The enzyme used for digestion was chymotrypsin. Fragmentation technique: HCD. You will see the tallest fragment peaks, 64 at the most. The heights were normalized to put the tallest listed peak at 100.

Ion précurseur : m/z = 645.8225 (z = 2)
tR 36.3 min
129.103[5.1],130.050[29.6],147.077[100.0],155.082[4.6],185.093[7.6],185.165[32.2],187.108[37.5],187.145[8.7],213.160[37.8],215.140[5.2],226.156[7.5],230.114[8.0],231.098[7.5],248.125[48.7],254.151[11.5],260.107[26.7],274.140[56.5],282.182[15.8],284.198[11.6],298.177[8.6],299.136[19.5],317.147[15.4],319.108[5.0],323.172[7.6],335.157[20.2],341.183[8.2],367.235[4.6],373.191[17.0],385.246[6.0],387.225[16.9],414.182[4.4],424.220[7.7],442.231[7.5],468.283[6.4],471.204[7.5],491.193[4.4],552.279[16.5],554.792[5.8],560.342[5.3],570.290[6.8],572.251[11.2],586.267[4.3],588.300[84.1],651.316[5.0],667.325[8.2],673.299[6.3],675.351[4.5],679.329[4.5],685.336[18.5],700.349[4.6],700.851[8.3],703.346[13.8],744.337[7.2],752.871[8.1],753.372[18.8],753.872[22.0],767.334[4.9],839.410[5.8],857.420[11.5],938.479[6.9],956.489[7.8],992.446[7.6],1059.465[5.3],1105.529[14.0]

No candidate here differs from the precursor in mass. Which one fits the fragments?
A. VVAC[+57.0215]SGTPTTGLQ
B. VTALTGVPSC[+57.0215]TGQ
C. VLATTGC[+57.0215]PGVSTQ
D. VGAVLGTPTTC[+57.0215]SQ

Candidate C: VLATTGC[+57.0215]PGVSTQ.

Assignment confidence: high
Peak assignments: 147.077 = y1 | 248.125 = y2 | 335.157 = y3 | 588.300 = y6 | 213.160 = b2 | 284.198 = b3 | 385.246 = b4 | 703.346 = b7 | 857.420 = b9 | 956.489 = b10 | 130.050 = y1-NH3 | 230.114 = y2-H2O | 231.098 = y2-NH3 | 317.147 = y3-H2O | 570.290 = y6-H2O | 367.235 = b4-H2O | 468.283 = b5-H2O | 685.336 = b7-H2O | 839.410 = b9-H2O | 938.479 = b10-H2O | 185.165 = a2 | 675.351 = a7 | 155.082 = internal PG | 187.108 = internal VS | 254.151 = internal PGV | 274.140 = internal ATT | 319.108 = internal TGC[+57.0215] | 341.183 = internal PGVS | 387.225 = internal LATT | 414.182 = internal C[+57.0215]PGV | 442.231 = internal PGVST